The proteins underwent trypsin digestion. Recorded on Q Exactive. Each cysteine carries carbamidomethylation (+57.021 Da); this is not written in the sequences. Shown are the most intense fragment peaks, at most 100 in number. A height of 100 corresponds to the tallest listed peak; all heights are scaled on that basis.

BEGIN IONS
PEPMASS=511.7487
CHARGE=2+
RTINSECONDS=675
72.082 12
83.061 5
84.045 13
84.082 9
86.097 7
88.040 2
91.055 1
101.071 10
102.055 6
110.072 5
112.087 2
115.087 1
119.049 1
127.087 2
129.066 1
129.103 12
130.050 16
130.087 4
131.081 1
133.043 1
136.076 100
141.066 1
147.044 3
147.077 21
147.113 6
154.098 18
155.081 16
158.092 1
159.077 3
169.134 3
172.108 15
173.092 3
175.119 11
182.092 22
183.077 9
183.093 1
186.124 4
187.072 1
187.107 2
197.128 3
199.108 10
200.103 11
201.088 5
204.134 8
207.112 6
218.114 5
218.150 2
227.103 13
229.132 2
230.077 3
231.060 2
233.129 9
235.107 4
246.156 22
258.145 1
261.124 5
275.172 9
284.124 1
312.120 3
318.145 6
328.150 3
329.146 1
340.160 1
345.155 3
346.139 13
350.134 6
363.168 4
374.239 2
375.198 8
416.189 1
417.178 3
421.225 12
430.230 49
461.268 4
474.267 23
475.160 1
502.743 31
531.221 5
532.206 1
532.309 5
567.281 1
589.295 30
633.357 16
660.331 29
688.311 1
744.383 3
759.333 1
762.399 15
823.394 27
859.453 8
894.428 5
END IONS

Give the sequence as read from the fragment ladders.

Precursor: m/z 511.7487; charge: 2+; neutral mass: 1021.483 Da.

Reading the y ions from the C-terminus, with water plus a proton (19.018) as the start:
y1 175.119: +156.101 = R
y2 246.156: +71.037 = A
y3 375.198: +129.042 = E
y4 474.267: +99.069 = V
y5 589.295: +115.028 = D
y6 660.331: +71.036 = A
y7 823.394: +163.063 = Y
y8 894.428: +71.034 = A
Subtracting the last y ion from MH+: 128.06 = Q

b fragments, read from the N-terminus, starting with one proton (1.007):
b2 200.103: +199.096 = a gap (could be A + Q, in either order)
b3 363.168: +163.065 = Y

We match the spectrum to QAYADVEAR, calculated mass 1021.483 Da.

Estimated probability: 99%
Interpreted peaks: immonium Y 136.076, parent-H2O 2+ 502.743, y5 589.295, y6 660.331, y7 823.394, y4 474.267, b2-H2O 182.092, y2 246.156, a2 172.108, immonium E-H2O 84.045, b3-NH3 346.139, immonium V 72.082, y1 175.119, b2 200.103, a1 101.071, b2-NH3 183.077, y3 375.198, int(AY-CO) 207.112, int(YAD) 350.134, immonium E 102.055, b5-H2O 531.221, y8 894.428, int(EA) 201.088, int(AY) 235.107, b3 363.168, int(AD-CO) 159.077, int(EA-CO) 173.092, b3-H2O 345.155, b4-NH3 417.178, immonium R-NH3 112.087, immonium D 88.040, y2-NH3 229.132, b5-NH3 532.206, y1-NH3 158.092, b4-H2O 416.189, int(AD) 187.072, b7-H2O 759.333
Probably mixed in: YPETASVAGK, 2+, precursor 511.76. Ions: y1 147.113, y2 204.134, b2 261.124, y3 275.172, y4 374.239, y6 532.309, y7 633.357, y8 762.399, y9 859.453